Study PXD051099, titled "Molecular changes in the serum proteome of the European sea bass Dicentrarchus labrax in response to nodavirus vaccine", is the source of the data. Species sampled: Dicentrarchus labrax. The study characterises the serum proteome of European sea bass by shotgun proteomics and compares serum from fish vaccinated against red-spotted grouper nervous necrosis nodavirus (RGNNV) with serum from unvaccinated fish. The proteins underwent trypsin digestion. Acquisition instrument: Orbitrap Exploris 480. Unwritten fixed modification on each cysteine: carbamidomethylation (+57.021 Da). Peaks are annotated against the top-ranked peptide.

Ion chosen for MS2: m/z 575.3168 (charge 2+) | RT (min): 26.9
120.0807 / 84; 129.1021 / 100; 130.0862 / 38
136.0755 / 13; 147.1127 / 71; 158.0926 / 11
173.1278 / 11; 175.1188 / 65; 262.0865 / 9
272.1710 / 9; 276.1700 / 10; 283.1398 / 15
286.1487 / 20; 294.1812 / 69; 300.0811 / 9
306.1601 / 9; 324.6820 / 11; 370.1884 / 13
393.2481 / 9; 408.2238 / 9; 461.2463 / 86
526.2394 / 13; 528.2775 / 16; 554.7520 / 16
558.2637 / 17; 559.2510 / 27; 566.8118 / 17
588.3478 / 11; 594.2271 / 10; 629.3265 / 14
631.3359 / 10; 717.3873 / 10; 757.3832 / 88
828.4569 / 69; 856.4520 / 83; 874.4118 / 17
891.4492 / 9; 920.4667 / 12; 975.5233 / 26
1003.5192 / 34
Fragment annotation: 147.1127 -> y1 +K | 294.1812 -> y2 +F | 393.2481 -> y3 +V | 528.2775 -> b4 | 629.3265 -> b5 +T | 757.3832 -> b6 +Q | 856.4520 -> b7 +V | 1003.5192 -> b8 +F | 129.1021 -> y1-H2O | 130.0862 -> y1-NH3 | 276.1700 -> y2-H2O | 975.5233 -> y8-H2O | 306.1601 -> b5-H2O++ | 370.1884 -> b6-H2O++ | 828.4569 -> a7 | 120.0807 -> imm F
Peptide call: RIEETQVFK
Chance of being right: 99%
PTMs: none
Mass error: +0.1 ppm
Intensity explained: 63%
Bonds covered: 5 of 8
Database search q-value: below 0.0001
Organism: Dicentrarchus labrax
Order not shown by the fragments: R1-E4